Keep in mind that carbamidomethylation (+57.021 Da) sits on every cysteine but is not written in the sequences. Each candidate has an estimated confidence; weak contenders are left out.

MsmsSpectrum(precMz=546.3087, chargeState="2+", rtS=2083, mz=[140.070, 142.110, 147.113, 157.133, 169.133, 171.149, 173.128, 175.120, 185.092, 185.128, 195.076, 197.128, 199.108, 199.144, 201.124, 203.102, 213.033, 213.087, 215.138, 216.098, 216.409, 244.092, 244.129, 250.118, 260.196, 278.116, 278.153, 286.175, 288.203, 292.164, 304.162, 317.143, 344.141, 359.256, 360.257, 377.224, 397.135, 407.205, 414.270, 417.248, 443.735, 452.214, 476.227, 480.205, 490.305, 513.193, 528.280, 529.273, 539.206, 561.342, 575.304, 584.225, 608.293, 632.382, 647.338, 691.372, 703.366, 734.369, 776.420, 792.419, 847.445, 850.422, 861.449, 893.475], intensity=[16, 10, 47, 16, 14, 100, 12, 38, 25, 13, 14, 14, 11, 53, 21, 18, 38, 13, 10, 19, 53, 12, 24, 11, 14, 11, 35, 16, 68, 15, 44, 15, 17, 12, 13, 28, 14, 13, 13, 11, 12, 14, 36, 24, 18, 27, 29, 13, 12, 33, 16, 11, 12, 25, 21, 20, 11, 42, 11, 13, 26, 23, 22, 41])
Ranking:
- VVTTNYKPVA, probability 80%
- anything else, probability 20%
Measured neutral mass: 1090.603 Da
Fragment ions:
a2: 171.149
b2: 199.144
y8: 893.475
y6: 691.372
y3: 286.175
y4: 414.270
y7: 792.419
b8-NH3++: 443.735

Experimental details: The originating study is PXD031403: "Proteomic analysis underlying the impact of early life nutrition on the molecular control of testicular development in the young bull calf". The specimen is from Bos taurus. Holstein bull calves were fed a high or moderate plane of nutrition for the first 12 weeks of life. Testes parenchyma proteomes were compared to see how early life nutrition affects testicular development. Experimental condition: material: testes parenchyma. Cleavage enzyme: trypsin. Which instrument and fragmentation? Q Exactive and HCD.